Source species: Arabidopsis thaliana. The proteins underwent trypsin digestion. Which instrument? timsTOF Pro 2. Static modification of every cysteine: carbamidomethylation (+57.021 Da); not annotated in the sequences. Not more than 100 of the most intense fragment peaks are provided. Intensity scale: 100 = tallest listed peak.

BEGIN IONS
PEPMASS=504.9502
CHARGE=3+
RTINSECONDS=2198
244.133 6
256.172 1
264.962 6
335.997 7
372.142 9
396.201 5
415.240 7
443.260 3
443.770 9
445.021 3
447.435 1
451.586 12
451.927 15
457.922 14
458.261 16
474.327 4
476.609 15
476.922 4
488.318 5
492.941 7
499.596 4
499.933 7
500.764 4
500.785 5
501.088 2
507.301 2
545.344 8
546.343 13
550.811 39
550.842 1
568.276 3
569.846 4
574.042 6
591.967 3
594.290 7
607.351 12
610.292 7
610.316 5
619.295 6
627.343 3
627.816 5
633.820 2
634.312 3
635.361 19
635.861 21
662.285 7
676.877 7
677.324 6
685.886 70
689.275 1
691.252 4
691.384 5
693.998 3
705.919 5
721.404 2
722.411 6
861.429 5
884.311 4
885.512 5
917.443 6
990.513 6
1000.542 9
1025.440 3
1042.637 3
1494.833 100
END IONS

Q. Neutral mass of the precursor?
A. Mass (neutral) 1511.829 Da, computed as (m/z − 1.00728) × 3.

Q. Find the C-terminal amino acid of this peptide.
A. R = arginine.

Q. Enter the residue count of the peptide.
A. It has 15 residues.

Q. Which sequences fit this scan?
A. AATGIVDPDKGISLR, 99%

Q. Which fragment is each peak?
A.
y4: 488.318
y5: 545.344
y8: 885.512
y8++: 443.260
y9: 1000.542
y12++: 635.361
y13++: 685.886
y14++: 721.404
b3: 244.133
y13-H2O++: 676.877
b7-H2O: 610.316
y12++ M+1: 635.861

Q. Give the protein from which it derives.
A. DNA ligase 1 (LIG1, Q42572), residues 733 to 747 (not unique: other genes encoding it, 4).